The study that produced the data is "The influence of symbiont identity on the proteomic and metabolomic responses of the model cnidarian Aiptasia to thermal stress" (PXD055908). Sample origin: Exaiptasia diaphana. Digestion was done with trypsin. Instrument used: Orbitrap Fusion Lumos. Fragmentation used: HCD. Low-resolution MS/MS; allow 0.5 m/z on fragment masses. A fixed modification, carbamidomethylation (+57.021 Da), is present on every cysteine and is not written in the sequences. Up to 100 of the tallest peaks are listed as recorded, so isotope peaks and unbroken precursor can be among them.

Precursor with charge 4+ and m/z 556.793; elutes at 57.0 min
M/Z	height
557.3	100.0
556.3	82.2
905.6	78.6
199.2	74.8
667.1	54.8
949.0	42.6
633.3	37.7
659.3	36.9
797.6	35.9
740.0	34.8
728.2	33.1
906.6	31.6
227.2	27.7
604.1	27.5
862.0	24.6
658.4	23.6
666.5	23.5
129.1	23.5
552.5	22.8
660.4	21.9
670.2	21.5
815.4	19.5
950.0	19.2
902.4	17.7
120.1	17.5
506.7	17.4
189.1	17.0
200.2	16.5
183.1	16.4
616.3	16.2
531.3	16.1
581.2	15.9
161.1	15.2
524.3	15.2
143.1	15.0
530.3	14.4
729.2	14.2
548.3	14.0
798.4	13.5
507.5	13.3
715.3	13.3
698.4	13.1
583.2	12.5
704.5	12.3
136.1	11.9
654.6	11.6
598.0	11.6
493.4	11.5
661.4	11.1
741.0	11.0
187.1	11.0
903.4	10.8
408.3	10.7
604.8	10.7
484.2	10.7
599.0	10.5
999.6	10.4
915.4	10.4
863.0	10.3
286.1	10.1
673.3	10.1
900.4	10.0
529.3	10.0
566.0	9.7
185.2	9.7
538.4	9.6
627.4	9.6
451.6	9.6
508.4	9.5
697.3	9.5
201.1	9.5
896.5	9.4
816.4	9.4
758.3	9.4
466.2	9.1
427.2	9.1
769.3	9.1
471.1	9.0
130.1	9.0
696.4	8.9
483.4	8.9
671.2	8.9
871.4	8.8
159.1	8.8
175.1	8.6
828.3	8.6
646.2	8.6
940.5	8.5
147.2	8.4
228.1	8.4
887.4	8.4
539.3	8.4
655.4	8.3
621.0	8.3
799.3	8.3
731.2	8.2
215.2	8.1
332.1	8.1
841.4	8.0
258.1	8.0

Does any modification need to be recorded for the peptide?
No, nothing to report.

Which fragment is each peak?
mz,ion
147.2,y1 +K
530.3,y4 +NLR
659.3,y5 +E
758.3,y6 +V
815.4,y7 +G
902.4,y8 +S
566.0,y10 2+ +DL
658.4,y12 2+ +GK
740.0,y13 2+ +Y
797.6,y14 2+ +D
862.0,y15 2+ +E
905.6,y16 2+ +S
604.1,y16 3+
949.0,y17 2+ +S
633.3,y17 3+
999.6,y18 2+ +T
227.2,b2 +LL
728.2,b7-H2O
199.2,a2
136.1,immonium Y
729.2,b7-H2O isotope
816.4,y7 isotope
903.4,y8 isotope

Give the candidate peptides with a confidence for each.
#1 LLTSSEDYGKDLSGVENLRK | 99%